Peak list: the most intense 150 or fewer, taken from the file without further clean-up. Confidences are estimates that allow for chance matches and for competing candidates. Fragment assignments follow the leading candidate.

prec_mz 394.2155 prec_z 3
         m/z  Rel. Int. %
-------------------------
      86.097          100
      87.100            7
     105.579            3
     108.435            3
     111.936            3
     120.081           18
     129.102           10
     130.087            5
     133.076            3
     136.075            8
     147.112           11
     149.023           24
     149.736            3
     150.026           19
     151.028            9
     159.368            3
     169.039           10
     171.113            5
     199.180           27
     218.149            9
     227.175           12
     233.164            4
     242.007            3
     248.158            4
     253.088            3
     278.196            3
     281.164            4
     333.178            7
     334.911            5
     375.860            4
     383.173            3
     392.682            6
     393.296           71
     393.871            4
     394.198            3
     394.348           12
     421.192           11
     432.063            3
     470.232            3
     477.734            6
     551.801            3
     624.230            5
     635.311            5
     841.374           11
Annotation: y(1) = 147.112, y(2) = 218.149, y(3) = 333.178, y(4) = 470.232, y(8) = 841.374, y(8)(2+) = 421.192, y(9)(2+) = 477.734, b(2) = 227.175, y(1)-H2O = 129.102, y(1)-NH3 = 130.087, a(2) = 199.180, int LG = 171.113, imm L/I = 86.097, imm L/I isotope = 87.100
Leading candidate: ILLGADQHN[Deamidated]AK
P(correct): 0.99
Chemical formula: C51H85N15O17
Theoretical neutral mass: 1179.6248 Da
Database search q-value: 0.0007
Order not fixed by the main ion series: G4-Q7

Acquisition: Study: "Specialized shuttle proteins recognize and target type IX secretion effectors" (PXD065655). The analysed material came from Flavobacterium johnsoniae. Recorded for this sample: strain: CJ1827 (streptomycin-resistant derivative of ATCC 17061); material: cell lysate; medium: Casitone Yeast Extract (CYE); extract: anti-GFP co-immunoprecipitation after DSSO cross-linking. The digest was prepared with trypsin. The experiment used Q Exactive Plus as its mass spectrometer. These are deconvoluted peaks, so an ion of higher charge, the precursor included, can appear at its 1+ m/z.